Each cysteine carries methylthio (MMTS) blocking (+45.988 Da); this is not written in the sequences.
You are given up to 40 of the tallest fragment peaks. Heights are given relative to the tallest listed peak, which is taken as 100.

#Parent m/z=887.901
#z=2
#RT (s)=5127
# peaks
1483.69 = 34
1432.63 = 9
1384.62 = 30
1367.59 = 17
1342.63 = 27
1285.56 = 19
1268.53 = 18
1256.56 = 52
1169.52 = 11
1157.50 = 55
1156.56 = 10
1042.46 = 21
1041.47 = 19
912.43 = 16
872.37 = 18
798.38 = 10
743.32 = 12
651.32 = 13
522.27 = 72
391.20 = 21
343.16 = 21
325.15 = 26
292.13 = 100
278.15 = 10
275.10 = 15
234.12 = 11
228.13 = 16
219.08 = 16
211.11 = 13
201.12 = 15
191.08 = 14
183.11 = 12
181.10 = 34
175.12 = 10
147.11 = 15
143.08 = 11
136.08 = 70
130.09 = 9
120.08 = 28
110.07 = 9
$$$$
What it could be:
1) YQVQSQENFEPFMK: 90%
Chemical formula: C80H115N19O25S
Monoisotopic mass: 1773.8032 Da
Intensity explained: 62%
Bond coverage: 11 of 13
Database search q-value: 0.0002
Protein match: Fatty acid-binding protein, liver (Fabp1, P02692)
Location: 7-20
Protein's organism: Rattus norvegicus
Observed mass: 1773.787 Da
Fragment assignments:
120.08 F immonium
130.09 y1-NH3
136.08 Y immonium
147.11 y1
228.13 internal QV
275.10 b2-NH3
278.15 y2
292.13 b2
391.20 b3
522.27 y4
651.32 y5
798.38 y6
912.43 y7
1041.47 y8
1042.46 y8 iso1
1169.52 y9
1256.56 y10
1367.59 y11-NH3
1384.62 y11
1483.69 y12

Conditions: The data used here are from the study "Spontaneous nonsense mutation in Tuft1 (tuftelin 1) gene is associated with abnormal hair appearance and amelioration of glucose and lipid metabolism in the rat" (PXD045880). The sample under study is from Rattus norvegicus. Conditions of this sample: strain: BXH6 recombinant inbred; material: liver; genotype: Tuft1 nonsense mutant. The protease used was trypsin. Instrument: Orbitrap Exploris 480 (fragmentation by HCD).